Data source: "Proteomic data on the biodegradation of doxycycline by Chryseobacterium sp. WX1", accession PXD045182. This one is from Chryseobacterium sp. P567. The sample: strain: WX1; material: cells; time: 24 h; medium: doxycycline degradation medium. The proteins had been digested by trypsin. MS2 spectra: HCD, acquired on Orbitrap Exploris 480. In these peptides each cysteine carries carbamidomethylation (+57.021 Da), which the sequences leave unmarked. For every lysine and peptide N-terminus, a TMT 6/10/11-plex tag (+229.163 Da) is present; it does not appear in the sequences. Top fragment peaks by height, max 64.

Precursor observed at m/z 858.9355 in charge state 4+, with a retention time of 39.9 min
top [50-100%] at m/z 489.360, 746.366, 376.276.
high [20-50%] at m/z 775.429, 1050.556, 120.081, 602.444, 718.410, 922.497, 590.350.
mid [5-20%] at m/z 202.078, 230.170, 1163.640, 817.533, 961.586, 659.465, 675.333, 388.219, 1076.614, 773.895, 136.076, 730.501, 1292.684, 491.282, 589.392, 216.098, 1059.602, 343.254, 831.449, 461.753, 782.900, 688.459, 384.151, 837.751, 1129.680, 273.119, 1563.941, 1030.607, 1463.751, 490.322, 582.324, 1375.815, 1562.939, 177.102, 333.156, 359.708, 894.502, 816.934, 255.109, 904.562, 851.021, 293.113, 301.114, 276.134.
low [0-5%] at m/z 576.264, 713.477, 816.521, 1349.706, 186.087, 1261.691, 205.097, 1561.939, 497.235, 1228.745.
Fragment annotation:
376.276 y(1)
489.360 y(2)
602.444 y(3)
730.501 y(4)
817.533 y(5)
904.562 y(6)
961.586 y(7)
1076.614 y(8)
1261.691 y(10)
491.282 b(2)
590.350 b(3)
718.410 b(4)
775.429 b(5)
922.497 b(6)
1050.556 b(7)
1163.640 b(8)
1292.684 b(9)
1349.706 b(10)
1463.751 b(11)
713.477 y(4)-NH3
894.502 a(6)
177.102 internal GF-CO
186.087 internal QG
205.097 internal GF
216.098 internal NT
255.109 internal GNT-H2O
273.119 internal GNT
276.134 internal FQ
293.113 internal YE
301.114 internal EGN
333.156 internal QGF
120.081 imm F
136.076 imm Y
230.170 tag ion
Candidates:
- NFVQGFQIEGNTIYESDGQN[Deamidated]GSSQILK: 98%
Share of listed intensity explained: 67%; Neutral mass: 3431.713 Da; Stretches of unproven order: N1-F2, T12-D17, G18-Q19